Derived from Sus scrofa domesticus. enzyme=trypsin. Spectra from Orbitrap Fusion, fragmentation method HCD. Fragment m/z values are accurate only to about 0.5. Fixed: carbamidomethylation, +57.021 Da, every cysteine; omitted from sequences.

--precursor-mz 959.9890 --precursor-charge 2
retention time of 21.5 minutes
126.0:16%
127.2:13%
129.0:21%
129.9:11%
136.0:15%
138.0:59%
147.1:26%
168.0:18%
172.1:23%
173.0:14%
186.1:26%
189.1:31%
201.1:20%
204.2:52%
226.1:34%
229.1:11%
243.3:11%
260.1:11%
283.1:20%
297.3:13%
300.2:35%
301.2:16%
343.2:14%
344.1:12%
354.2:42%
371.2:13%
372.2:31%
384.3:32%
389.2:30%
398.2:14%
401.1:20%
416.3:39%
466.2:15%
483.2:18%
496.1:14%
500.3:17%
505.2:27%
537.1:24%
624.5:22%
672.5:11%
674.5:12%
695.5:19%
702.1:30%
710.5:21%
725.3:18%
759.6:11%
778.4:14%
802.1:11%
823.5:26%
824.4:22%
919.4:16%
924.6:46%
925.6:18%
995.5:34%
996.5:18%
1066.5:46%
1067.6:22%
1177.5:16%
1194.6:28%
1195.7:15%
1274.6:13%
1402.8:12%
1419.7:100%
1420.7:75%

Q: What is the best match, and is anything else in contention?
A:
#1 VTNGQPQQAATGAASGGYIK	99%

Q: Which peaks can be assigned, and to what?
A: y1-H2O 129.0; Y immonium 136.0; y1 147.1; b2 201.1; y2 260.1; b4-H2O 354.2; b4 372.2; b5-NH3 483.2; b5 500.3; y6 624.5; y7 695.5; y15²⁺ 710.5; b7 725.3; y9 823.5; y10 or b9 924.6; y11 995.5; y11 M+1 996.5; y12 1066.5; y12 M+1 1067.6; y13 1194.6; y13 M+1 1195.7; y15 1419.7; y15 M+1 1420.7

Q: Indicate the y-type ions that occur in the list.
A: y1, y2, y6, y7, y9, y11, y12, y13 and y15.